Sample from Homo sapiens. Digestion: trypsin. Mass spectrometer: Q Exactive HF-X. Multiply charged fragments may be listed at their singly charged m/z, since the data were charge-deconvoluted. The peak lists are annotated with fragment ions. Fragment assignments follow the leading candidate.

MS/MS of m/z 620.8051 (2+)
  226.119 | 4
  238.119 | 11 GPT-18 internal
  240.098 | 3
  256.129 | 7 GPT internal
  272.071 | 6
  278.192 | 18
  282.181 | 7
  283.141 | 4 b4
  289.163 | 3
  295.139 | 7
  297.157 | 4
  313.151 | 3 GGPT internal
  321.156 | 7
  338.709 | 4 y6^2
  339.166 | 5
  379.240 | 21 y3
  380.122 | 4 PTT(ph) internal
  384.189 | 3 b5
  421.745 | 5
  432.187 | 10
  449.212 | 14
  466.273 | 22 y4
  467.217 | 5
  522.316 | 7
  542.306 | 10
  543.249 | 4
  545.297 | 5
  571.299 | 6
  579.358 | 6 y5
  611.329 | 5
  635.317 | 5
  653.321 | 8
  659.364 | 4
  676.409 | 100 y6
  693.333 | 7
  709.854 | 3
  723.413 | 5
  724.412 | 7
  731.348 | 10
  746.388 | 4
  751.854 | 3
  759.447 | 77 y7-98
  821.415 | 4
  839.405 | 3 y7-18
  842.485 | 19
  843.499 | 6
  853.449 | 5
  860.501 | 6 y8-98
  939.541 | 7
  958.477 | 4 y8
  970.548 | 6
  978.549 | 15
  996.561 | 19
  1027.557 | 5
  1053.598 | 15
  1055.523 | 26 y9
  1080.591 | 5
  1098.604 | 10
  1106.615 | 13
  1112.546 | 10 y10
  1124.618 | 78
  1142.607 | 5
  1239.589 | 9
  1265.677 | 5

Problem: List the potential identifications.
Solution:
  AGGPTT(ph)PLSPTR(+6): 99%

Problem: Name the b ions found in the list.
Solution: b4 and b5.

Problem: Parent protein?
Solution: Lamin-B1 (LMNB1, P20700), residues 15 to 26.

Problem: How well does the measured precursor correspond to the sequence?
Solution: m/z calculated: 620.8051. Resulting error: 0.0 ppm.